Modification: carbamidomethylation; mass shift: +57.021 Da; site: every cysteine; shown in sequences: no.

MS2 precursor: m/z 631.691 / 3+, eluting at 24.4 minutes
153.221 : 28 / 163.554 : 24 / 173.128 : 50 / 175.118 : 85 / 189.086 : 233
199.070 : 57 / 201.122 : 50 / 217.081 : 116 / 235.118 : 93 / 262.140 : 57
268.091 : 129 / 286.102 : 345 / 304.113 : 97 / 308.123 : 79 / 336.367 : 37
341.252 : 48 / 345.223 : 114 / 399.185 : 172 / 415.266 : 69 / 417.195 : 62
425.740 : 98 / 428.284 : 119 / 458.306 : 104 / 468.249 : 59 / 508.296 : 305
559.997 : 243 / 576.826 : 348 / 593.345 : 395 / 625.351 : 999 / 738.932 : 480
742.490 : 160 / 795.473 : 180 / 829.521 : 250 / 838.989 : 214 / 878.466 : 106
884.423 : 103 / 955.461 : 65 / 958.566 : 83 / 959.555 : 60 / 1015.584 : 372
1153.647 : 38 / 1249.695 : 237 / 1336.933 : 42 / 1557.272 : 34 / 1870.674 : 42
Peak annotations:
175.12,y1
345.22,y3
458.31,y4
742.49,y7
829.52,y8
415.27,y8^2+
958.57,y9
1015.58,y10
508.30,y10^2+
576.83,y11^2+
1249.70,y12
625.35,y12^2+
738.93,y14^2+
795.47,y15^2+
838.99,y16^2+
593.35,y17^3+
217.08,b2
304.11,b3
417.20,b4
878.47,b8
468.25,b9^2+
199.07,b2-18
286.10,b3-18
399.19,b4-18
189.09,a2
173.13,internal SL-28
201.12,internal SL
235.12,internal PH
341.25,internal LKV
428.28,internal SLKV
Peptide call: DTSLKVPHGESGKVIGIR
How sure: 99%
Modifications: none | Chemical formula: C82H141N25O26 | Calculated mass: 1892.0480 Da | Backbone bonds with an ion: 13 of 17 | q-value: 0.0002 | Species: Mycolicibacterium smegmatis | Measured neutral mass: 1892.051 Da | Order not fixed by the main ion series: K5-V6, G12-V14, G16-I17

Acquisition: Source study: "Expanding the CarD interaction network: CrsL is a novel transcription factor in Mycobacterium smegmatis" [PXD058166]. Sample origin: Mycolicibacterium smegmatis. Experimental condition: material: cells; genotype: CarD-FLAG; treatment: anhydrotetracycline induction; dose: 1 ng/mL anhydrotetracycline; time: exponential phase (6 h); medium: Middlebrook 7H9 with 0.2% glycerol and 0.05% Tween 80; extract: anti-FLAG immunoprecipitation eluate. Proteins were subjected to digestion with trypsin. Instrument: Orbitrap Fusion Lumos, HCD.